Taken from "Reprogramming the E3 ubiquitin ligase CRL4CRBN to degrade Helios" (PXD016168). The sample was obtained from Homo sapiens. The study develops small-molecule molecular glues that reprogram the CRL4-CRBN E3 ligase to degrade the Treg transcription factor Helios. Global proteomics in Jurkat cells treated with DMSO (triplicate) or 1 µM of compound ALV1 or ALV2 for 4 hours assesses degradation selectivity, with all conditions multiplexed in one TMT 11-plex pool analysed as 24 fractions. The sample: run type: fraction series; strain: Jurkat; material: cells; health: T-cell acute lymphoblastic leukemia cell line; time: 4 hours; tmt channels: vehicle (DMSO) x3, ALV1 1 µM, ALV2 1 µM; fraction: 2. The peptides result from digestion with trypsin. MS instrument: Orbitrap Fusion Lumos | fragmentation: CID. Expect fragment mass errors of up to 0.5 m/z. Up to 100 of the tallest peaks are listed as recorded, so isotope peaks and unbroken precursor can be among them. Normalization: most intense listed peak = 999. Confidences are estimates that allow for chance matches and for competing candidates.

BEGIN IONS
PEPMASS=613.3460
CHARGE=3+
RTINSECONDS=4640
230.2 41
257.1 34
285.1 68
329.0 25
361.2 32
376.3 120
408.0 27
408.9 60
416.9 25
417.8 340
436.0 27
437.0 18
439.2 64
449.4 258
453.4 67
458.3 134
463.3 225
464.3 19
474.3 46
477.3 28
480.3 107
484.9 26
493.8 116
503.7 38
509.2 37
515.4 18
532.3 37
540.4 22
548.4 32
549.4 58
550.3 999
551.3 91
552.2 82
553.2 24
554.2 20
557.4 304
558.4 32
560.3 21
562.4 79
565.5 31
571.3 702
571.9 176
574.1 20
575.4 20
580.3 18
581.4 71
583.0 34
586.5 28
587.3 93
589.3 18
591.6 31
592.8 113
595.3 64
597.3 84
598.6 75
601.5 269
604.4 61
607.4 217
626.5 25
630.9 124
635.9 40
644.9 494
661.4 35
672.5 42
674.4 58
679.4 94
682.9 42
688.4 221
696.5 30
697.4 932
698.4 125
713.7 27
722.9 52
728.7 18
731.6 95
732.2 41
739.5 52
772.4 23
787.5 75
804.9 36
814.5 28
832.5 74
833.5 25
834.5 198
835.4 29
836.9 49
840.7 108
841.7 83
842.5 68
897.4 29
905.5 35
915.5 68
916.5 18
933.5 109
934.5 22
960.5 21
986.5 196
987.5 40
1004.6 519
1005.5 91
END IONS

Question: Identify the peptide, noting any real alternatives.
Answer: [+229.1629]-MIISGTTAHFSSK[+229.1629]
ID confidence: 99%

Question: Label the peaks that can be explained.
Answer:
m/z 361.2: b1
m/z 376.3: y1
m/z 417.8: y5²⁺ or y10³⁺
m/z 458.3: b7-H2O²⁺
m/z 463.3: y2
m/z 464.3: y2 isotope
m/z 474.3: b2
m/z 493.8: b8-H2O²⁺
m/z 532.3: y3-H2O
m/z 550.3: y3
m/z 551.3: y3 isotope
m/z 571.3: b9²⁺
m/z 587.3: b3
m/z 607.4: precursor-H2O³⁺
m/z 644.9: b10²⁺
m/z 674.4: b4
m/z 679.4: y4-H2O or b11-H2O²⁺
m/z 682.9: y11²⁺
m/z 688.4: b11²⁺
m/z 697.4: y4
m/z 698.4: y4 isotope
m/z 832.5: b6
m/z 833.5: b6 isotope
m/z 834.5: y5
m/z 835.4: y5 isotope
m/z 905.5: y6
m/z 933.5: b7
m/z 934.5: b7 isotope
m/z 986.5: b8-H2O
m/z 987.5: b8-H2O isotope
m/z 1004.6: b8
m/z 1005.5: b8 isotope